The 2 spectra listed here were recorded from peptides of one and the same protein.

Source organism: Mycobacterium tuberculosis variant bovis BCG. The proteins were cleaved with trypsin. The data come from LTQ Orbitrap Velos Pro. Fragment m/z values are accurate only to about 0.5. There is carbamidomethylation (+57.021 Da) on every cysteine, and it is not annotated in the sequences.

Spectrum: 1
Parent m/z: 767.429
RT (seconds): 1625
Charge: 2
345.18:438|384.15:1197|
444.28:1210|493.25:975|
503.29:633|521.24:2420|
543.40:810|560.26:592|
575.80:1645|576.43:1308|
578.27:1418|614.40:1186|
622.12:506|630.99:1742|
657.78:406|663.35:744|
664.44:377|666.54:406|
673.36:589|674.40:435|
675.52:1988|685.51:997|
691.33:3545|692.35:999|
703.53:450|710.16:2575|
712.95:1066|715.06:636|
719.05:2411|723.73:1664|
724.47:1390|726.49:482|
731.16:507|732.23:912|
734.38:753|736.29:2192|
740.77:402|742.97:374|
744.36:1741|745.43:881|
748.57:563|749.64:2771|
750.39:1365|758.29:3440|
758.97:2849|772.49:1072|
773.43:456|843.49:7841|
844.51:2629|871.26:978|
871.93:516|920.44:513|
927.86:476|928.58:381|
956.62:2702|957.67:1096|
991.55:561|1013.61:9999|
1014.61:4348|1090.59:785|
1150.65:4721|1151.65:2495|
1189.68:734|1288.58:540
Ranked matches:
1) PSAQHGIASAAVVVAR, probability 99%
Fragment matches:
345.18,y3
384.15,b4
444.28,y4
493.25,a5
503.29,b5-H2O
521.24,b5
543.40,y5
560.26,b6-H2O
575.80,y12++
578.27,b6
614.40,y6
630.99,y13-H2O++
663.35,a7
673.36,b7-H2O
675.52,y14++
685.51,y7
691.33,b7
692.35,b7 isotope
719.05,y15++
734.38,a8
744.36,b8-H2O
745.43,b8-H2O isotope
758.29,precursor-H2O++
772.49,y8
773.43,y8 isotope
843.49,y9
844.51,y9 isotope
920.44,b10
956.62,y10
957.67,y10 isotope
991.55,b11
1013.61,y11
1014.61,y11 isotope
1090.59,b12
1150.65,y12
1151.65,y12 isotope
1189.68,b13
1288.58,b14

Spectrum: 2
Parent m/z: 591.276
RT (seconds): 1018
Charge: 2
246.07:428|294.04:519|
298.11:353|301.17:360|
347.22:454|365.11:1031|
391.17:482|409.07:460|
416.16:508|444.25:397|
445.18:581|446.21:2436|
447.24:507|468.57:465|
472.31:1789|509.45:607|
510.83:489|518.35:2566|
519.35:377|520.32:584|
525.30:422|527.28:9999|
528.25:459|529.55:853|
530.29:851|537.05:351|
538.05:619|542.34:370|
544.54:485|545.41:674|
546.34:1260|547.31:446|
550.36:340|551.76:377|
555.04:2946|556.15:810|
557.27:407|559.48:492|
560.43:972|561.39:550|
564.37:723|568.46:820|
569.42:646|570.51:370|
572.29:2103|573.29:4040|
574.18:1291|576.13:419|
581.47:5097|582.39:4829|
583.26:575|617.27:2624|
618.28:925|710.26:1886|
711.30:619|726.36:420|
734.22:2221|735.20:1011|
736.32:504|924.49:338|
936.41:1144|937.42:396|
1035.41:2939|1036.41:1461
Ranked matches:
1) KEHADEPEVQ, probability 99%
Fragment matches:
246.07,y2
472.31,y4
518.35,b9++ or y9-H2O++
527.28,y9++
564.37,b5-NH3
581.47,b5
710.26,b6
711.30,b6 isotope
924.49,y8
936.41,b8
937.42,b8 isotope
1035.41,b9
1036.41,b9 isotope

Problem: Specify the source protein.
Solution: Triacylglyceride transporter Rv1410c (Rv1410c, P9WJY3).

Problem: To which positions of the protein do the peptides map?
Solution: PSAQHGIASAAVVVAR (402-417), KEHADEPEVQ (497-506).

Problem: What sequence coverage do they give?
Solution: 26 of 518 residues, which is 5%.